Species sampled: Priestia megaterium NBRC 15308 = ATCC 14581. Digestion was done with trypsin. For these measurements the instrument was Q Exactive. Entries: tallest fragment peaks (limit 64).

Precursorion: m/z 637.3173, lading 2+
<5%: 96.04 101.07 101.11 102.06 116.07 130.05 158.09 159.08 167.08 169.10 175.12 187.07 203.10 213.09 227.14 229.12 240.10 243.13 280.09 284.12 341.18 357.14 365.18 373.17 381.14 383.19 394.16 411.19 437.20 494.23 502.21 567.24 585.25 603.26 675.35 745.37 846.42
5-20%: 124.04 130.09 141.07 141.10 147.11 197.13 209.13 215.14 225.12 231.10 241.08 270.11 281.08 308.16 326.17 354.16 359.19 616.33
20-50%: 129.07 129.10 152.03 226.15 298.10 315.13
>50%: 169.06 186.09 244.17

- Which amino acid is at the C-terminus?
  K (lysine).

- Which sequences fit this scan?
  GQELTEGSIDPK
Probability correct: 0.99
Close rivals: none

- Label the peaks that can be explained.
  immonium Q at 101.07 | immonium K at 101.11 | immonium E at 102.06 | y1-H2O at 129.10 | y1-NH3 at 130.09 | y1 at 147.11 | a2 at 158.09 | internal EG-CO at 159.08 | b2-NH3 at 169.06 | b2 at 186.09 | internal EG at 187.07 | internal LT-H2O at 197.13 | internal TE-CO at 203.10 | internal DP at 213.09 | internal LT at 215.14 | internal EL-H2O at 225.12 | y2-H2O at 226.15 | y2-NH3 at 227.14 | internal ID at 229.12 | internal TE at 231.10 | internal EL at 243.13 | y2 at 244.17 | b3-NH3 at 298.10 | b3 at 315.13 | internal IDP at 326.17 | y3-H2O at 341.18 | y3 at 359.19 | internal GSID at 373.17 | b4-NH3 at 411.19 | y6 at 616.33 | y7 at 745.37 | y8 at 846.42

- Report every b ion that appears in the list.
  b2 and b3.